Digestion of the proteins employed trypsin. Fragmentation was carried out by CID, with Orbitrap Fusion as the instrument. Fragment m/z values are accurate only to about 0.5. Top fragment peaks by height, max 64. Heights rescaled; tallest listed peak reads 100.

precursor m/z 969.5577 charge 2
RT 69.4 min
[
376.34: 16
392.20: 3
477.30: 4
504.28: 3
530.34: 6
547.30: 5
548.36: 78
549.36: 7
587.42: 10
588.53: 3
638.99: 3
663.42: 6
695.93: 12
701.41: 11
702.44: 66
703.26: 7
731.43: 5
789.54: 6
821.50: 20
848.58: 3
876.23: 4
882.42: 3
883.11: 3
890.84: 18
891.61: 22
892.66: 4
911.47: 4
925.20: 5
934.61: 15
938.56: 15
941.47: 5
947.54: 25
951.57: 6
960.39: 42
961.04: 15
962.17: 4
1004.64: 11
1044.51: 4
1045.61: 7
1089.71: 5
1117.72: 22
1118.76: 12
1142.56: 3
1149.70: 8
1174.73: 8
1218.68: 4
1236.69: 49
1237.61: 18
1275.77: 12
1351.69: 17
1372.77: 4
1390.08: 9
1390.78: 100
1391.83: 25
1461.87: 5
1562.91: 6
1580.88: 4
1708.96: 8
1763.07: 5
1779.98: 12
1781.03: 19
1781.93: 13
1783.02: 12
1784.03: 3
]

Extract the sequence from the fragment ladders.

The 2+ precursor at m/z 969.5577 corresponds to a neutral mass of 1937.101 Da.

Series: y; read from: C-terminus; start: water plus a proton (19.018):
y1 376.34: +357.32 = K(+229.16)
y2 477.30: +100.96 = T
y3 548.36: +71.06 = A
y4 663.42: +115.06 = D
y6 821.50: +158.08 = a gap that could be A + S, or G + T
y7 934.61: +113.11 = L/I
y9 1149.70: +215.09 = a gap that could be N + T, or Q + S
y10 1236.69: +86.99 = S
y11 1351.69: +115.00 = D
Going from the last y ion to the whole peptide (MH+): 586.42 = K(+229.16) with the terminal +229.16

The b series is read from the N-terminus and starts from a proton (1.007):
b1 587.42: +586.41 = K(+229.16) with the terminal +229.16
b2 702.44: +115.02 = D
b3 789.54: +87.10 = S
b5 1004.64: +215.10 = a gap that could be N + T, or Q + S
b6 1117.72: +113.08 = L/I
b7 1174.73: +57.01 = G
b8 1275.77: +101.04 = T
b9 1390.78: +115.01 = D
b10 1461.87: +71.09 = A
b11 1562.91: +101.04 = T
Subtracting water and the last b ion from MH+: 357.19 = K(+229.16)

These singly charged ions give only part of the sequence: (tmt)-K(tmt)DS[215.10 Da]LGTDATK(tmt). Any L could be I.

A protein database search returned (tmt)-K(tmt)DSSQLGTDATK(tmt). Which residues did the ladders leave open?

SQ accounts for the 215.10 gap (calc. 215.091).
Calculated mass 1937.104 Da; observed 1937.101 Da.

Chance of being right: 99%
Interpreted peaks:
| m/z | ion |
|---|---|
| 1390.78 | b9+ |
| 548.36 | y3+ |
| 702.44 | b2+ |
| 1236.69 | y10+ |
| 960.39 | precursor-H2O++ |
| 1391.83 | b9+ isotope |
| 1117.72 | b6+ |
| 821.50 | y6+ |
| 1237.61 | y10+ isotope |
| 1351.69 | y11+ |
| 376.34 | y1+ |
| 934.61 | y7+ |
| 1118.76 | b6+ isotope |
| 695.93 | b9++ |
| 1275.77 | b8+ |
| 1004.64 | b5+ |
| 587.42 | b1+ |
| 1174.73 | b7+ |
| 1149.70 | y9+ |
| 703.26 | b2+ isotope |
| 1045.61 | y8-NH3+ |
| 549.36 | y3+ isotope |
| 1562.91 | b11+ |
| 789.54 | b3+ |
| 663.42 | y4+ |
| 530.34 | y3-H2O+ |
| 1461.87 | b10+ |
| 731.43 | b10++ |
| 1089.71 | a6+ |
| 1372.77 | b9-H2O+ |
| 1218.68 | y10-H2O+ |
| 477.30 | y2+ |
| 588.53 | b1+ isotope |
| 848.58 | a4+ |